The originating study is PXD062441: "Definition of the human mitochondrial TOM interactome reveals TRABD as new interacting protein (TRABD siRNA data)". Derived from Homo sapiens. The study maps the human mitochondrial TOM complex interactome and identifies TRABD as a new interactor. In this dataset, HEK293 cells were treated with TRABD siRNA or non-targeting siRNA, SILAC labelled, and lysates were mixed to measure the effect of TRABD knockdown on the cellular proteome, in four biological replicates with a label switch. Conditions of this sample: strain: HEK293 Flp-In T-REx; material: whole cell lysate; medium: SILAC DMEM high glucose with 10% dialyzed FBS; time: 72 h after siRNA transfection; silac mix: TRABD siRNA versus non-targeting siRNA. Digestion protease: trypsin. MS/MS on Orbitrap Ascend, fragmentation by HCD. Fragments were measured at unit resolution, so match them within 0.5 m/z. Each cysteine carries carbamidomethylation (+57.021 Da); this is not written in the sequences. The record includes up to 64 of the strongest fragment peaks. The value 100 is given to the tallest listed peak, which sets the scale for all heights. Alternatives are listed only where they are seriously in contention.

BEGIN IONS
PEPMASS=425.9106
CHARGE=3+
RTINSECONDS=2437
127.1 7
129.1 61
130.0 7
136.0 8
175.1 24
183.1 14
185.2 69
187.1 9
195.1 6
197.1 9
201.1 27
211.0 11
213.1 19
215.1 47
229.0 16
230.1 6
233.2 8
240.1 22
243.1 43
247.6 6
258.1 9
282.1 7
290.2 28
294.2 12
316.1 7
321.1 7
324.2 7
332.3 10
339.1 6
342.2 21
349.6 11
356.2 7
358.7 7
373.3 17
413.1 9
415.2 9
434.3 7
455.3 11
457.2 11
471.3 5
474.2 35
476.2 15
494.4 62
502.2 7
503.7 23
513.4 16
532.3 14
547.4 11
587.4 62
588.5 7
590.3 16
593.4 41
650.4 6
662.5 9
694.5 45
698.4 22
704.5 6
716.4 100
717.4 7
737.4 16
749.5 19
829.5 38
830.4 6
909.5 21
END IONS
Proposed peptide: VLGPCSDILK[Label:13C(6)15N(2)]R[Label:13C(6)15N(4)]
ID confidence: 99%
Competing matches: none
Chemical formula: C42[13C]12H96N10[15N]6O16S
Bond coverage: 9 of 10
Protein: cAMP-dependent protein kinase type I-alpha regulatory subunit (PRKAR1A, P10644)
Protein positions: 358-368
Protein's organism: Homo sapiens
Labelled peaks:
  185.2 y1
  213.1 b2
  321.1 y2
  356.2 b7-H2O^2
  434.3 y3
  455.3 y7^2
  503.7 y8^2
  532.3 y9^2
  547.4 y4
  662.5 y5
  749.5 y6
  909.5 y7